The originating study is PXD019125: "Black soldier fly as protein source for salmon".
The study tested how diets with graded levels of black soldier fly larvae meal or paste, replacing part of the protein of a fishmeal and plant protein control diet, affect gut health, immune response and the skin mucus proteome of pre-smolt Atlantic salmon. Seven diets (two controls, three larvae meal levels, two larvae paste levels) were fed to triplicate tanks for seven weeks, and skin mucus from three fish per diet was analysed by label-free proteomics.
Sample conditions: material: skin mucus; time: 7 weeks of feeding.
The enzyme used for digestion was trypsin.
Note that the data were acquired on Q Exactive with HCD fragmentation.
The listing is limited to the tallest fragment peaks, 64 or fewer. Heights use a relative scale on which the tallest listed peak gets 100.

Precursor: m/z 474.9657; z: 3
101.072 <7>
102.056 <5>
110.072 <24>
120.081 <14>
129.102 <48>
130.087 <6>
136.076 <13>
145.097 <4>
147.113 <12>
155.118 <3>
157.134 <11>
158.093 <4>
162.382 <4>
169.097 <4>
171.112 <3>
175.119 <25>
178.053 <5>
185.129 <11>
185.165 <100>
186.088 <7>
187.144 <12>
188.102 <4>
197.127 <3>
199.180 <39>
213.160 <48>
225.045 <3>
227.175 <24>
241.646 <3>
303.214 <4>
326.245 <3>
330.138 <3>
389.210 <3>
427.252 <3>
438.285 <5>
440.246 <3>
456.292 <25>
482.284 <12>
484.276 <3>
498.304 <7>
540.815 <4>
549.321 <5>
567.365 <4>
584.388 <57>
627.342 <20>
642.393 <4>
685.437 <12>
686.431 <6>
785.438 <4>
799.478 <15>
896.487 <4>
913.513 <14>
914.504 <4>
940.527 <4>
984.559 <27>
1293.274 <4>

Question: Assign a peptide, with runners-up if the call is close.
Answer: LVILANNTPALRK, 99%

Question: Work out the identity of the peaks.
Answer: y1+ (147.11) | y2+ (303.21) | y5+ (584.39) | y6+ (685.44) | y7+ (799.48) | y8+ (913.51) | y9+ (984.56) | y10++ (549.32) | b2+ (213.16) | b3+ (326.25) | y1-H2O+ (129.10) | y1-NH3+ (130.09) | y5-NH3+ (567.37) | y8-NH3+ (896.49) | y10-NH3++ (540.82) | a2+ (185.17) | int LA-CO (157.13) | int AN-CO (158.09) | int PA (169.10) | int LA (185.13) | int AN (186.09) | int IL-CO (199.18) | int IL (227.18) | int NNT (330.14) | int PALR (438.29)

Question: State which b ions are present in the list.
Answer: b2 and b3.